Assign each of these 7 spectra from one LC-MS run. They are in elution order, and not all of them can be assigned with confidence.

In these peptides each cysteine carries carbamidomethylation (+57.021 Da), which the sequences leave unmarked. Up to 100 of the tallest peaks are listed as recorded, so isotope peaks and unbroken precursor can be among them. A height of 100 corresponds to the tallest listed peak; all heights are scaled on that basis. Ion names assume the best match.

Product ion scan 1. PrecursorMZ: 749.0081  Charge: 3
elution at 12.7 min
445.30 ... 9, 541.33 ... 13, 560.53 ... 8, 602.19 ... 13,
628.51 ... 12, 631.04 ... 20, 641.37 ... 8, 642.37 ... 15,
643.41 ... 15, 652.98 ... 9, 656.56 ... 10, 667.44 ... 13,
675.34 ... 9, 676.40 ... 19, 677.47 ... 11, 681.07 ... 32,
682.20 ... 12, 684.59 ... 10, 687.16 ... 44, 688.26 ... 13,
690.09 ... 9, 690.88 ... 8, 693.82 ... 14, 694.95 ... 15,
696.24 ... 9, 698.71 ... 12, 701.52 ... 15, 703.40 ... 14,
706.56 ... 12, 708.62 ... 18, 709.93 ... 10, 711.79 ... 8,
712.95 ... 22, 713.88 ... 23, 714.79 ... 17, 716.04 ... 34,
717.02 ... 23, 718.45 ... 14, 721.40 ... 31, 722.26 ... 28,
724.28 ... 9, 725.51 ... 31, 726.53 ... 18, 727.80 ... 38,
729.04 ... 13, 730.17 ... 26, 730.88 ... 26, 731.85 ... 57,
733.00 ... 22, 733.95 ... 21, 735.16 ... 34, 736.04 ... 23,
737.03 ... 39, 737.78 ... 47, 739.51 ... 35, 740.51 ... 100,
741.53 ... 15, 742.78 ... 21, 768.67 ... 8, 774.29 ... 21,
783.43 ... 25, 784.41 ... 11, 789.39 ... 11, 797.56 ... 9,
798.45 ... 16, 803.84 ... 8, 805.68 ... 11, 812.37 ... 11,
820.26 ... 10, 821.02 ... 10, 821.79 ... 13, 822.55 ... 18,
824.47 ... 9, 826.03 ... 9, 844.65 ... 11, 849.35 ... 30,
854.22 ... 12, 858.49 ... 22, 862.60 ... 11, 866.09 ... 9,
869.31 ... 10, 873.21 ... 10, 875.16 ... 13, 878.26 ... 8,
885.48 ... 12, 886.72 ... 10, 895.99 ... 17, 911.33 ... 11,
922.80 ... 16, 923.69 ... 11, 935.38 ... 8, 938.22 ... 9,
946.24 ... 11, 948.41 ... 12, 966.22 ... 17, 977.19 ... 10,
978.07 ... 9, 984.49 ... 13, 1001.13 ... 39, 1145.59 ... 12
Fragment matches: no assignments
Match: none found
Neutral mass: 2244.002 Da

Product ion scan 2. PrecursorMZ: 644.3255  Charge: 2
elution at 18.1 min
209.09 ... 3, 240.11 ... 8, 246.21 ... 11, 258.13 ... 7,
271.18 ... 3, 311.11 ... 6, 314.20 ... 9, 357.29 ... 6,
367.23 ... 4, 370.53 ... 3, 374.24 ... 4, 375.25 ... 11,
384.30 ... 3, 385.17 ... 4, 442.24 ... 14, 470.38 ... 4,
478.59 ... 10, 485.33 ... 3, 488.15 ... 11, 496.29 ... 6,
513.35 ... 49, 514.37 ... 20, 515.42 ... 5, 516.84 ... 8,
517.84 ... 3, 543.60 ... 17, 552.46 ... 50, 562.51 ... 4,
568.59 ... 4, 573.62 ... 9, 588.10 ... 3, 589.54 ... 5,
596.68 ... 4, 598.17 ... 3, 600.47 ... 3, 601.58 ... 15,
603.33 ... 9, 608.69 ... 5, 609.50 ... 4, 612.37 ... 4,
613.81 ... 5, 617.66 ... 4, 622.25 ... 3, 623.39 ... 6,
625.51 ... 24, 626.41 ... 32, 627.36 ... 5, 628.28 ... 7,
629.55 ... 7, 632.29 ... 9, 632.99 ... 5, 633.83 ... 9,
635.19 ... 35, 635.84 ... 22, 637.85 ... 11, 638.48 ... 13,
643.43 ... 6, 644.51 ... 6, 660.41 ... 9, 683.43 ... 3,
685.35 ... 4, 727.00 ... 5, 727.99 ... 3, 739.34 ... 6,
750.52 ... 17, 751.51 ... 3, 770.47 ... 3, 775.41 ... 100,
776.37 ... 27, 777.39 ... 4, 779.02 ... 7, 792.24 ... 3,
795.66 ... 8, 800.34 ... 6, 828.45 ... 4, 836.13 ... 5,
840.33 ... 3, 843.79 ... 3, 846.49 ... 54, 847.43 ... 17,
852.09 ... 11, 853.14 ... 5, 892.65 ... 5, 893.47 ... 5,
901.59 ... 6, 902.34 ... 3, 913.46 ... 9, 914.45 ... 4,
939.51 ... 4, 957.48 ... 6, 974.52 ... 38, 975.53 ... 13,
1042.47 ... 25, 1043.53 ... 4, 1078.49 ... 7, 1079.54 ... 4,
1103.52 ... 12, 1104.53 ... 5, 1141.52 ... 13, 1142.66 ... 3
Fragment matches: y2 = 246.21 | y3 = 375.25 | y5 = 603.33 | y6 = 660.41 | y7 = 775.41 | y8 = 846.49 | y9 = 974.52 | y10 = 1103.52 | y10²⁺ = 552.46 | b3 = 314.20 | b4 = 442.24 | b5 = 513.35 | b6 = 628.28 | b7 = 685.35 | b8 = 800.34 | b9 = 913.46 | b10 = 1042.47 | b11 = 1141.52 | y3-H2O = 357.29 | y4-H2O = 470.38 | y8-H2O = 828.45 | y9-NH3 = 957.48 | b5-NH3 = 496.29 | a5 = 485.33 | precursor-H2O²⁺ = 635.19 | b5+i = 514.37 | y7+i = 776.37 | y8+i = 847.43 | b9+i = 914.45 | y9+i = 975.53 | b10+i = 1043.53 | y10+i = 1104.53 | b11+i = 1142.66
Match: ALEQAN[Deamidated]GDLEVK
Match probability: 99%
Modified residues: deamidation on N6 | Molecular formula: C54H90N14O22 | Matched intensity: 56% | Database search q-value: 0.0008 | From protein: Keratin, type I cytoskeletal 19 (A0A3Q2L5E0) | Organism: Equus caballus | Neutral mass: 1286.636 Da

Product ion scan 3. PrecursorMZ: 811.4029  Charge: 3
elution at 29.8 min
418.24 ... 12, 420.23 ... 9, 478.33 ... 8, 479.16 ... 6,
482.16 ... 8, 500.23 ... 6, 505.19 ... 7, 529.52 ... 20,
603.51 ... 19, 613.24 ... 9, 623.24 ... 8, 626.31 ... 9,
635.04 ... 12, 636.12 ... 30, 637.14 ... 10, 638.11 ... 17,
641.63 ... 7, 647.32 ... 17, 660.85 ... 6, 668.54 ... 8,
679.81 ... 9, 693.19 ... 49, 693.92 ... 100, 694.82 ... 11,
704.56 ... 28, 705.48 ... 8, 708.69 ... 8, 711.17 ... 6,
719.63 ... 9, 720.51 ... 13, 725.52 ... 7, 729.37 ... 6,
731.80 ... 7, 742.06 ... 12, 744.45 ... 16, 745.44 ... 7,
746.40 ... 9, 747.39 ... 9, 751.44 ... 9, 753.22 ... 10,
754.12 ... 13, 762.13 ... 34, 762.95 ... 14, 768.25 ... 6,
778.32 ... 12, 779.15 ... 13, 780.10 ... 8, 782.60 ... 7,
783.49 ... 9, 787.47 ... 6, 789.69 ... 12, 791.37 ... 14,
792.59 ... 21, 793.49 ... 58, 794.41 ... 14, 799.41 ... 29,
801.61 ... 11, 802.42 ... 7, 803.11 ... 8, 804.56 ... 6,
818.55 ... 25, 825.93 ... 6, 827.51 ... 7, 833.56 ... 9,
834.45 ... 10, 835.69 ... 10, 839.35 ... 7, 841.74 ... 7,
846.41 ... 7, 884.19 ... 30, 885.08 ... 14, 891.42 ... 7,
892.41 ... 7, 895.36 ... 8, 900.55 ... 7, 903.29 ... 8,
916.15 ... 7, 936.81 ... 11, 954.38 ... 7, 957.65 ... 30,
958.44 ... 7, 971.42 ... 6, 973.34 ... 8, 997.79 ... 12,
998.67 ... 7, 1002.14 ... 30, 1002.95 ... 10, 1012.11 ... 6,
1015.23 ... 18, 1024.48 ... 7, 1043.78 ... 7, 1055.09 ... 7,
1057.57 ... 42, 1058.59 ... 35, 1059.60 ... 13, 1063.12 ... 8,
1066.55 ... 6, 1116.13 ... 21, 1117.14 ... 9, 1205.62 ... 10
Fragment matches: y6 = 626.31 | y7 = 725.52 | y9 = 954.38 | y12²⁺ = 660.85 | y13²⁺ = 704.56 | y14²⁺ = 762.13 | y15²⁺ = 818.55 | y16²⁺ = 884.19 | y17²⁺ = 957.65 | y18²⁺ = 1015.23 | y20²⁺ = 1116.13 | b9 = 1024.48 | b5-H2O = 500.23 | b6-H2O = 647.32 | b7-H2O = 778.32 | b8-H2O = 891.42
Match: EATTDFMIDSRPLTQVGGDHIK via the M+1 peak
Match probability: 99%
Modified residues: none | Molecular formula: C104H167N29O36S | Matched intensity: 19% | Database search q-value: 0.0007 | From protein: Filamin B (FLNB, A0A5F5PVA4) | Organism: Equus caballus | Neutral mass: 2431.187 Da (M+1 peak)

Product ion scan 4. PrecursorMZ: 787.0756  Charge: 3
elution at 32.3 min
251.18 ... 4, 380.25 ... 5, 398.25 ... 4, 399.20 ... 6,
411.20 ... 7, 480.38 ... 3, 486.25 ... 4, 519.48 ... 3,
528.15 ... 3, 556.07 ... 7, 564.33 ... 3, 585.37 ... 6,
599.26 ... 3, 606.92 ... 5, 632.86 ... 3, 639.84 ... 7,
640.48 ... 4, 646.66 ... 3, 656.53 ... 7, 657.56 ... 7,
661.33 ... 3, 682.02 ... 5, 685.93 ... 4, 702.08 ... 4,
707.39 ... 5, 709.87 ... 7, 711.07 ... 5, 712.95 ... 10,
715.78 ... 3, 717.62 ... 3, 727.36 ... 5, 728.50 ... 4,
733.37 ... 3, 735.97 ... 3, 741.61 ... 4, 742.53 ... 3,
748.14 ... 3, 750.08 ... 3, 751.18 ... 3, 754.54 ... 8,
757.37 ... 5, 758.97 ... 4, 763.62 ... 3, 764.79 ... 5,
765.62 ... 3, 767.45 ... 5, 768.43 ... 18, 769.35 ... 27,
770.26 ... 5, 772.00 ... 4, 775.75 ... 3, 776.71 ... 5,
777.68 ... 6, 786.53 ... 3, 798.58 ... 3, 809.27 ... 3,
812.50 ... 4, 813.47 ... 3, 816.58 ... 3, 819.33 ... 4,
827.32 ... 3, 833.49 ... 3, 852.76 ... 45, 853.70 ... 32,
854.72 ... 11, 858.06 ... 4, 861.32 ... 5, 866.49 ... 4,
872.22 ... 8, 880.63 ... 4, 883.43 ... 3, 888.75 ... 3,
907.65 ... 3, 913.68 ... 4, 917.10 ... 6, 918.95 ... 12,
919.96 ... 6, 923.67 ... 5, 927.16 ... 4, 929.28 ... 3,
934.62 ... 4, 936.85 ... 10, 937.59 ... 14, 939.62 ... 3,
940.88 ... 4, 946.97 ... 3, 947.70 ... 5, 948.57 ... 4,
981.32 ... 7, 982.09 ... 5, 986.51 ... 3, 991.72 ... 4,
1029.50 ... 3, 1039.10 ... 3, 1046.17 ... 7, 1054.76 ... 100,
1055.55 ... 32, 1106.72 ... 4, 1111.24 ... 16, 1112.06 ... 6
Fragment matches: y4 = 486.25 | y7 = 833.49 | y8 = 934.62 | y18²⁺ = 1054.76 | y19²⁺ = 1111.24 | b2 = 251.18 | b3 = 398.25 | b6 = 727.36 | b7 = 883.43 | b12²⁺ = 712.95 | b16²⁺ = 936.85
Match: HIFEEARVEANQTSFLPIEK via the M+1 peak
Match probability: 99%
Modified residues: none | Molecular formula: C106H164N28O33 | Matched intensity: 23% | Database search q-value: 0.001 | From protein: Bile acid-CoA:amino acid N-acyltransferase (BAAT, F7CVD9) | Organism: Equus caballus | Neutral mass: 2358.205 Da (M+1 peak)

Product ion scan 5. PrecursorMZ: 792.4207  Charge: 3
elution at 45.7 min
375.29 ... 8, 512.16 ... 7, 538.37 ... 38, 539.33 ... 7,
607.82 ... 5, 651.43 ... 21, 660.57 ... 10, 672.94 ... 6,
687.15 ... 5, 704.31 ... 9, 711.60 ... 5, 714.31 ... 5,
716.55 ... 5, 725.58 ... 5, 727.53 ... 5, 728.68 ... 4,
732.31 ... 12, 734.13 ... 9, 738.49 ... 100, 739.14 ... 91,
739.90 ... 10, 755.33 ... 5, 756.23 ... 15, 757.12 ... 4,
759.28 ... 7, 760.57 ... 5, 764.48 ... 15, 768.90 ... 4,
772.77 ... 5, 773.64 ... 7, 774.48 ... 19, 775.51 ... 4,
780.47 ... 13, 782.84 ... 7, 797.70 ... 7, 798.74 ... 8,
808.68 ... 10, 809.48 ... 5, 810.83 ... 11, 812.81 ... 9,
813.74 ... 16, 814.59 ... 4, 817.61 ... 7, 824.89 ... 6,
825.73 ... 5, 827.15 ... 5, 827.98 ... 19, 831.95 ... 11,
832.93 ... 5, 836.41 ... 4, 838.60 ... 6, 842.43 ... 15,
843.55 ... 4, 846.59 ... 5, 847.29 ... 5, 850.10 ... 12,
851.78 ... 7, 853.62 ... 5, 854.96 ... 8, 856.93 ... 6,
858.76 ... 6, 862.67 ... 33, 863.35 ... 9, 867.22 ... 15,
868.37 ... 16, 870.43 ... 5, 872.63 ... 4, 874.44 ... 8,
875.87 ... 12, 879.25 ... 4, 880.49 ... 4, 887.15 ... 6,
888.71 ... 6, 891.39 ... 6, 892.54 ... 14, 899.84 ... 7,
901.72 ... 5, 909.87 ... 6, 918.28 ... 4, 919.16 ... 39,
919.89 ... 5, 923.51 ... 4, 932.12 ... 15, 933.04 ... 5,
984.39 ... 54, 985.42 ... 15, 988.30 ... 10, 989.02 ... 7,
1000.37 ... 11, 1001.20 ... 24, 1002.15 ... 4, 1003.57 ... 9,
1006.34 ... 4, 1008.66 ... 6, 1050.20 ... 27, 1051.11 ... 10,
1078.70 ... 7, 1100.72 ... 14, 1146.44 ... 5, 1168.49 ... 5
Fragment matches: y3 = 375.29 | y4 = 538.37 | y5 = 651.43 | y6 = 764.48 | y7 = 892.54 | y11²⁺ = 660.57 | y14²⁺ = 808.68 | y16²⁺ = 932.12 | b9 = 984.39 | b16²⁺ = 862.67 | b17²⁺ = 919.16 | b19²⁺ = 1050.20 | y8-NH3 = 1003.57 | b20²⁺ or y19-H2O²⁺ = 1100.72 | b9+i = 985.42
Match: GVLELSCPQALEGQQLLYVTR via the M+1 peak
Match probability: 99%
Modified residues: only the fixed ones | Molecular formula: C104H172N28O33S | Matched intensity: 29% | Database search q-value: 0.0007 | From protein: Integrin subunit alpha 5 (ITGA5, A0A5F5PIJ7) | Organism: Equus caballus | Neutral mass: 2374.240 Da (M+1 peak)

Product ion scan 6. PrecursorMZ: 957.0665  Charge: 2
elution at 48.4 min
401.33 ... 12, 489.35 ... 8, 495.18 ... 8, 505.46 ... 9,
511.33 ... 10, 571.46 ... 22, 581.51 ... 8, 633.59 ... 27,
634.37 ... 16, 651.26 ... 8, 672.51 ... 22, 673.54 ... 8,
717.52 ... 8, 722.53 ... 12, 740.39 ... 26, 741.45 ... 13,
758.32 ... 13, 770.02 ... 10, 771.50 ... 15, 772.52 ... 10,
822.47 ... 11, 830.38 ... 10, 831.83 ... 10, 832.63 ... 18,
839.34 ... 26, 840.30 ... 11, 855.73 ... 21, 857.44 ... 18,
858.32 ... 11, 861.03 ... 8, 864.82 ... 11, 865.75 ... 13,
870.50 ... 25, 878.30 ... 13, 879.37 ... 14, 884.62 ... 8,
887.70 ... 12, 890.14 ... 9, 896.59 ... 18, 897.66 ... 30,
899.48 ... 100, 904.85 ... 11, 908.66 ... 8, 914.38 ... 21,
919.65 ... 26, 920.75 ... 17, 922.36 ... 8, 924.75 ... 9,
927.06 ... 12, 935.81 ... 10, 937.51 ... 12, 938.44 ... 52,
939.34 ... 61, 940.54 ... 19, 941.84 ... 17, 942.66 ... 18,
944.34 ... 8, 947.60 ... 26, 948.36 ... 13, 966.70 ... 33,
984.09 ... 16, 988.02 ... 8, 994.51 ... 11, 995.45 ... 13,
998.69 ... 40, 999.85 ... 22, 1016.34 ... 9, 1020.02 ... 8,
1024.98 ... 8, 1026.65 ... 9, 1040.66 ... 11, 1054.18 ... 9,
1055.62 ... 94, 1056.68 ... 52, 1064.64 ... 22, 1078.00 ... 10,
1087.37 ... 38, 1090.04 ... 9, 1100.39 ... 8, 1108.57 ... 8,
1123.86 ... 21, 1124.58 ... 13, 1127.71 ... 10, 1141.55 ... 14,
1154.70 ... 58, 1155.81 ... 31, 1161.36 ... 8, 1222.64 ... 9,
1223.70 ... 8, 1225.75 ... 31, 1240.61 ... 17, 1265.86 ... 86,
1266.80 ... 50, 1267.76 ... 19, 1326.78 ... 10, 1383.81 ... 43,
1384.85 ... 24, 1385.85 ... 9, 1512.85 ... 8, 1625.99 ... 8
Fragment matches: y3 = 401.33 | y5 = 571.46 | y6 = 672.51 | y7 = 771.50 | y8 = 884.62 | y10 = 998.69 | y11 = 1055.62 | y12 = 1154.70 | y13 = 1225.75 | y14 = 1326.78 | y15 = 1383.81 | b9 = 758.32 | b10 = 857.44 | b14 = 1141.55 | b15 = 1240.61 | b6-H2O = 511.33 | b9-H2O = 740.39 | b15-H2O = 1222.64 | precursor-H2O²⁺ = 947.60 | y6+i = 673.54 | b9-H2O+i = 741.45 | b10+i = 858.32 | y10+i = 999.85 | y11+i = 1056.68 | y12+i = 1155.81 | b15-H2O+i = 1223.70 | y15+i = 1384.85
Match: ALGSSIGTAVGGGLVTGLILR via the M+1 peak
Match probability: 99%
Modified residues: none | Molecular formula: C84H150N24O26 | Matched intensity: 34% | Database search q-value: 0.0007 | From protein: Ammonium transporter Rh type A (RHAG, F6T1H0) | Organism: Equus caballus | Neutral mass: 1912.118 Da (M+1 peak)

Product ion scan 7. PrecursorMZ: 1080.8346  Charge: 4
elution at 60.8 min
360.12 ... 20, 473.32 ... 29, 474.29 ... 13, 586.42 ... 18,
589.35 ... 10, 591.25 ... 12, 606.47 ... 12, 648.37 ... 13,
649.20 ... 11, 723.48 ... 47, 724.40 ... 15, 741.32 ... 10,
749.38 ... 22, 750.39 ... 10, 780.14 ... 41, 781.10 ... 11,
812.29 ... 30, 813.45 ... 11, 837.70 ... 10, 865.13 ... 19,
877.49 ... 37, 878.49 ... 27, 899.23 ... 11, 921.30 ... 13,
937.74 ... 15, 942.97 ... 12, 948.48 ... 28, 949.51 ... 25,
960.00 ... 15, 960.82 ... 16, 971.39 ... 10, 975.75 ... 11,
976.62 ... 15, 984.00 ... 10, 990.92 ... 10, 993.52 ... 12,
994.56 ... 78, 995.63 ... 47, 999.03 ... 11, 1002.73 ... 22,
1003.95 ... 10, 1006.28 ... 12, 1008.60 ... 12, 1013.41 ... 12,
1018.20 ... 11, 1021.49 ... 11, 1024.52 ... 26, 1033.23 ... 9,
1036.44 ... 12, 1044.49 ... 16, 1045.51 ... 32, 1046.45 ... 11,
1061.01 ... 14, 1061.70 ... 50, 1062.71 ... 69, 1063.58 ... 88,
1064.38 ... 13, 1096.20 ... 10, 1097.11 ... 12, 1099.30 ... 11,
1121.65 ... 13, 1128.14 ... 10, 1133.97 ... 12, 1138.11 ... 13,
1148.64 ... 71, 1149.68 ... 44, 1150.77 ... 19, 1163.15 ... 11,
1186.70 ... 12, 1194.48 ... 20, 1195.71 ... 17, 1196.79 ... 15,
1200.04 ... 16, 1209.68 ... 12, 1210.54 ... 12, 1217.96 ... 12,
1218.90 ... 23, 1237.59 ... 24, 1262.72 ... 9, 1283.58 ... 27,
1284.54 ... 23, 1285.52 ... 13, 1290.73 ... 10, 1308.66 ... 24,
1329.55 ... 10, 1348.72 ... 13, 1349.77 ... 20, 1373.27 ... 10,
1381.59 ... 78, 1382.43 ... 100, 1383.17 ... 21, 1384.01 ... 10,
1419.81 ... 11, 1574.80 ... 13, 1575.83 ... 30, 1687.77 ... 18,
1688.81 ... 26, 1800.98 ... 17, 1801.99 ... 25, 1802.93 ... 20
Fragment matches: y6 = 648.37 | y10 = 1008.60 | y11 = 1121.65 | y20²⁺ = 1045.51 | y26²⁺ = 1381.59 | y30³⁺ = 1061.70 | b11 = 1209.68 | b12 = 1308.66 | b13²⁺ = 723.48 | b14²⁺ = 780.14 | b17²⁺ = 942.97 | y26³⁺ or y9 = 921.30 | b12-H2O or y36³⁺ = 1290.73
Match: LLSHCLLSTLAVHLPNDFTPAVHASLDKFLSSVSTVLTSK via the M+1 peak
Match probability: 98%
Modified residues: only the fixed ones | Molecular formula: C195H316N50O58S | Matched intensity: 17% | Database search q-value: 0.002 | Neutral mass: 4319.309 Da (M+1 peak)

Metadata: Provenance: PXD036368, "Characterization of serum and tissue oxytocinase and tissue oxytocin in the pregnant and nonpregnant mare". Taxon: Equus caballus. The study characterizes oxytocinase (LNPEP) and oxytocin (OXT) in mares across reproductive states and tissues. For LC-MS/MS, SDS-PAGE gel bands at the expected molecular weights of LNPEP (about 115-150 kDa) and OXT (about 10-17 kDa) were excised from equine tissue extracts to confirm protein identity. Proteins were digested with trypsin. Source instrument: Orbitrap Fusion. Low-resolution MS/MS; allow 0.5 m/z on fragment masses.